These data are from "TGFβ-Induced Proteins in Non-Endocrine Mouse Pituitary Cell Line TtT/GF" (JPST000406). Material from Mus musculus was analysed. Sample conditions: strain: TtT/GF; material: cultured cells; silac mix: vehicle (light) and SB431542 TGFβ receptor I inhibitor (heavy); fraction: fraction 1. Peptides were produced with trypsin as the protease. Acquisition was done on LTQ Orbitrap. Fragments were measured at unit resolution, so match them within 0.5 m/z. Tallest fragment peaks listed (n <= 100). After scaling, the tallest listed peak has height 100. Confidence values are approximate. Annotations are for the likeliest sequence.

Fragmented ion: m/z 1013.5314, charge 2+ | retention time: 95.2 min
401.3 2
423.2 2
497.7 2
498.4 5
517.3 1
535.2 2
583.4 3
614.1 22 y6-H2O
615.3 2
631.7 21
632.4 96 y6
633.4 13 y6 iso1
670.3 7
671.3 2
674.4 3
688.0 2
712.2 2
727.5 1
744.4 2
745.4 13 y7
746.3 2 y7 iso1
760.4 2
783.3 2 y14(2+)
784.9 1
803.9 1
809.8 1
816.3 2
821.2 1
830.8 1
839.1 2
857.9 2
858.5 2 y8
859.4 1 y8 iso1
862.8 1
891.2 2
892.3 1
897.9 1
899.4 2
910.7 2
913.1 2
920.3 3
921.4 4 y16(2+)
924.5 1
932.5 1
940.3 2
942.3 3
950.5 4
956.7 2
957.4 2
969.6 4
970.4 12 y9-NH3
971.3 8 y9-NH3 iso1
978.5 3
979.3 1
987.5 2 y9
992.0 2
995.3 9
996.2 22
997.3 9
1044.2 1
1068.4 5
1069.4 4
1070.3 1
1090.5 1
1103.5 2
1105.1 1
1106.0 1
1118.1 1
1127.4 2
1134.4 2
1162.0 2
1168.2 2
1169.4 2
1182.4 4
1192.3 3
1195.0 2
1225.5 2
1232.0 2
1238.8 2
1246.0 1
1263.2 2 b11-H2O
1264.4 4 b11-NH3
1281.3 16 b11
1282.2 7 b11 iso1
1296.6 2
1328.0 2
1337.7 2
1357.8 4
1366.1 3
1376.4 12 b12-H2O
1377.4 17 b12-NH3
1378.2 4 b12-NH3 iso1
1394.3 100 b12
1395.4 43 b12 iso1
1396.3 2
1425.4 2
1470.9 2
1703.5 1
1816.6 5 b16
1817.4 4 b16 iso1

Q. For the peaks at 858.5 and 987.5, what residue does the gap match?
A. Difference 129.0, in line with glutamate (E) (residue mass 129.0).

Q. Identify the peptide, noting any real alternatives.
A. ALYLSDNDFEILPPDIGK[Label:13C(6)] (confident, 99%)

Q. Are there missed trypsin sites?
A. None were missed.